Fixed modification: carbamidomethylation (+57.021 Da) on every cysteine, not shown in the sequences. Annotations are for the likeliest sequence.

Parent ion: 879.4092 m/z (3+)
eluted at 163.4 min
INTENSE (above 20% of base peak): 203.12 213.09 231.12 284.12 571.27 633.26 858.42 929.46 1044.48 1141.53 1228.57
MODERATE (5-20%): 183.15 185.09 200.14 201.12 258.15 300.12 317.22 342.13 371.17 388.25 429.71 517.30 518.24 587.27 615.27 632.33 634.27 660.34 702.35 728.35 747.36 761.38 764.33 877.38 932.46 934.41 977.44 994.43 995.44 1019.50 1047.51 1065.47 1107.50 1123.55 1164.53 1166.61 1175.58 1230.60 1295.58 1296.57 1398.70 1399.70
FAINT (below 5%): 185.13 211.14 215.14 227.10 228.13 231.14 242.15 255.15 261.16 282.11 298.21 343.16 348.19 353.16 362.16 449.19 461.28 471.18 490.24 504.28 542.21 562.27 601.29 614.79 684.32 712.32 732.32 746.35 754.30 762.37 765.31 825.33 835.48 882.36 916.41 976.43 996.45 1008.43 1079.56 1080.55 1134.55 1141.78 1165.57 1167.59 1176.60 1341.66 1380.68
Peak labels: 317.22 y3 | 388.25 y4 | 517.30 y5 | 632.33 y6 | 761.38 y7 | 858.42 y8 | 429.71 y8^2 | 929.46 y9 | 1044.48 y10 | 1141.53 y11 | 571.27 y11^2 | 1228.57 y12 | 614.79 y12^2 | 1341.66 y13 | 1398.70 y14 | 231.12 b2 | 362.16 b3 | 732.32 b6 | 994.43 b8 | 1107.50 b9 | 1295.58 b11 | 1123.55 y11-H2O | 562.27 y11-H2O^2 | 1380.68 y14-H2O | 203.12 a2 | 185.09 internal PS | 201.12 internal LS | 213.09 internal PD | 227.10 internal PE | 242.15 internal AGI | 258.15 internal GLS | 282.11 internal SPD-H2O | 284.12 internal PDA | 300.12 internal SPD | 342.13 internal PED | 471.18 internal PEDE | 518.24 internal PSWF | 542.21 internal PEDEA | 746.35 internal PSWFDL | 995.44 b8+i | 1399.70 y14+i
Top candidate: MVMPSWFDLMGLSPDAPEDEAGIK (near certain)
PTMs: none; Formula: C117H178N26O37S3; Theoretical neutral mass: 2635.2008 Da; Explained intensity: 68%; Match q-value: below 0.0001; Protein: Acyl-protein thioesterase 2 (Lypla2, Q9WTL7); Species: Mus musculus; Observed mass: 2635.206 Da; Stretches of unproven order: M1-V2, P4-W6, F7-D8, G22-K24

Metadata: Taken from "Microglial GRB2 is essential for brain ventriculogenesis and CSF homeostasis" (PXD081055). The material is from Mus musculus. The peptides come from proteins digested with trypsin. Instrument used: Q Exactive Plus. Fragmentation used: HCD.